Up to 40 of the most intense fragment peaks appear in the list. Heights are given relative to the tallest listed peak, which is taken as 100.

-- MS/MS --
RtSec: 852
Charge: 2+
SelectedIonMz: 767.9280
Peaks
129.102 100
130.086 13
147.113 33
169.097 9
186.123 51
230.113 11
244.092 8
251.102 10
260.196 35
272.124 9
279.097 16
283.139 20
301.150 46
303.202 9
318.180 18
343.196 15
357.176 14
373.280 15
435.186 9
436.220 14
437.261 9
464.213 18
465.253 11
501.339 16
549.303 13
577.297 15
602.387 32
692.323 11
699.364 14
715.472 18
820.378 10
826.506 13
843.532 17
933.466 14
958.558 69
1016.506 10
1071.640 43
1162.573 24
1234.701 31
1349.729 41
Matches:
* GKDYLDQLTQILK, probability 99%
Elemental formula: C69H115N17O22; Calculated monoisotopic mass: 1533.8403 Da; Bond coverage: 11 of 12; Residues whose order the peaks leave open: G1-K2
Fragment ions: y1 147.113, y2 260.196, y3 373.280, y4 501.339, y5 602.387, y6 715.472, y7 843.532, y8 958.558, y9 1071.640, y10 1234.701, y11 1349.729, b2 186.123, b3 301.150, b4 464.213, b5 577.297, b6 692.323, b7 820.378, b8 933.466, b10 1162.573, y1-H2O 129.102, y1-NH3 130.086, y7-NH3 826.506, b2-NH3 169.097, b3-H2O 283.139, b9-H2O 1016.506, a4 436.220, a5 549.303, internal TQ 230.113, internal DQ 244.092, internal DY-CO 251.102, internal DY 279.097, internal QLT 343.196, internal LDQ 357.176

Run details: Protein digestion was performed with trypsin. The peptides were measured on Orbitrap Fusion Lumos.